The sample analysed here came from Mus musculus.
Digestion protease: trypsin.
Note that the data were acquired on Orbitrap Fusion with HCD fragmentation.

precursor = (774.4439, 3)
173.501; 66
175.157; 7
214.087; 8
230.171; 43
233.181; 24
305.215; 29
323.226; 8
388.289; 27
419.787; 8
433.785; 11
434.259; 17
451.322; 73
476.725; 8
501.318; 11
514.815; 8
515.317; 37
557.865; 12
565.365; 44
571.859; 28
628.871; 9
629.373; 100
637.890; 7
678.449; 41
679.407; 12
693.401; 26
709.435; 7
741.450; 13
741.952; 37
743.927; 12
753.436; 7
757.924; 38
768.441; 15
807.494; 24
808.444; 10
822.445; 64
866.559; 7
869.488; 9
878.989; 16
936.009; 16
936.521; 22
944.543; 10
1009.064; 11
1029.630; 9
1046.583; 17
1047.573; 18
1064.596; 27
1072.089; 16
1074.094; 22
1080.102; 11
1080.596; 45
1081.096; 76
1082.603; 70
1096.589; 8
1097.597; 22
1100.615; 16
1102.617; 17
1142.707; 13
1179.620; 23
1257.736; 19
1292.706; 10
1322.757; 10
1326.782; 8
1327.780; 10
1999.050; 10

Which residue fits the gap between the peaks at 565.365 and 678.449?
The observed gap, 113.084, agrees with the residue mass of leucine or isoleucine (L/I), 113.084.

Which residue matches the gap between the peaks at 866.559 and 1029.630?
Spacing 163.071 -> tyrosine (Y), residue mass 163.063.

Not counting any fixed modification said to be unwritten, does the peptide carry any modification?
Yes. Modification entry: a TMTpro tag on the N-terminus, a TMTpro tag on K2 and a TMTpro tag on K11.

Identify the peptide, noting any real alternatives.
* [TMTpro]-EK[TMTpro]YIDQEELNK[TMTpro], 0.99

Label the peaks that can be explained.
305.215 cleaved tag | 433.785 b2(2+) | 434.259 b1 | 451.322 y1 | 515.317 b3(2+) | 565.365 y2 | 571.859 b4(2+) | 629.373 b5(2+) | 678.449 y3 | 693.401 b6(2+) | 757.924 b7(2+) | 768.441 p-H2O(3+) | 807.494 y4 | 822.445 b8(2+) | 866.559 b2 | 878.989 b9(2+) | 936.009 b10(2+) | 944.543 y10(2+) | 1029.630 b3 | 1046.583 y6-H2O | 1047.573 y6-NH3 | 1064.596 y6 | 1142.707 b4 | 1179.620 y7 | 1257.736 b5 | 1292.706 y8

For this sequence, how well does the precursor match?
Computed m/z 774.4438, giving +0.1 ppm error.

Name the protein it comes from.
Heat shock protein HSP 90-alpha (Hsp90aa1, P07901), residues 283 to 293; the same sequence is also encoded elsewhere (other genes: 1).